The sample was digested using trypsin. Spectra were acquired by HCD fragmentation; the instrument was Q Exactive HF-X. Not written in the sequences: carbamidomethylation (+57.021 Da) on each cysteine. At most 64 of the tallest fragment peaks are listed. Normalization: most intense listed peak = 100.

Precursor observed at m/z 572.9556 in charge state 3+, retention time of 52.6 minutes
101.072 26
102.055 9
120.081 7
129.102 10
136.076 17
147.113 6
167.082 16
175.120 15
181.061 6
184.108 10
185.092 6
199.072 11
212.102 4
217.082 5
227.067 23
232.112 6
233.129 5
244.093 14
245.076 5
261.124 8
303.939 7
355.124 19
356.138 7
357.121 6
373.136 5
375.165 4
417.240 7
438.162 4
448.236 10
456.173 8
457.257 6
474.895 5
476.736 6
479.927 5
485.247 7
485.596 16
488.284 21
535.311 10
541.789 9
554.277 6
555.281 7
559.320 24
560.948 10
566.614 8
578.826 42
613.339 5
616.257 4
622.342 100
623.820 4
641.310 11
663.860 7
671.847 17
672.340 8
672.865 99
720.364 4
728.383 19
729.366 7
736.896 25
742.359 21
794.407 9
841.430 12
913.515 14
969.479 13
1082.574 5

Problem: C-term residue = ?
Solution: Arginine, symbol R.

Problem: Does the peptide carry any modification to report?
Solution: No reportable modification.

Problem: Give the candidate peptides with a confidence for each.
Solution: EDQTSSRPGSLAALER
Est. probability: 99%

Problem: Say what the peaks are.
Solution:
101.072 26 imm. Q
102.055 9 a1
120.081 7 unassigned
129.102 10 unassigned
136.076 17 unassigned
147.113 6 unassigned
167.082 16 unassigned
175.120 15 y1
181.061 6 unassigned
184.108 10 unassigned
185.092 6 unassigned
199.072 11 unassigned
212.102 4 unassigned
217.082 5 a2
227.067 23 b2-H2O
232.112 6 unassigned
233.129 5 unassigned
244.093 14 int(DQ)
245.076 5 b2
261.124 8 unassigned
303.939 7 unassigned
355.124 19 b3-H2O
356.138 7 unassigned
357.121 6 unassigned
373.136 5 b3
375.165 4 unassigned
417.240 7 unassigned
438.162 4 unassigned
448.236 10 unassigned
456.173 8 b4-H2O
457.257 6 y9 2+
474.895 5 unassigned
476.736 6 unassigned
479.927 5 unassigned
485.247 7 unassigned
485.596 16 unassigned
488.284 21 y4
535.311 10 y10 2+
541.789 9 unassigned
554.277 6 unassigned
555.281 7 unassigned
559.320 24 y5
560.948 10 unassigned
566.614 8 unassigned
578.826 42 y11 2+
613.339 5 y12-H2O 2+
616.257 4 unassigned
622.342 100 y12 2+
623.820 4 unassigned
641.310 11 unassigned
663.860 7 y13-H2O 2+
671.847 17 unassigned
672.340 8 unassigned
672.865 99 y13 2+
720.364 4 unassigned
728.383 19 y14-NH3 2+
729.366 7 unassigned
736.896 25 y14 2+
742.359 21 unassigned
794.407 9 y15 2+
841.430 12 unassigned
913.515 14 y9
969.479 13 unassigned
1082.574 5 unassigned
Probable second peptide in the scan: QMNPYIQVTSHQNR, 3+, precursor 572.61. Ions: 554.277 [y4], 641.310 [y5], 742.359 [y6], 841.430 [y7], 1082.574 [y9]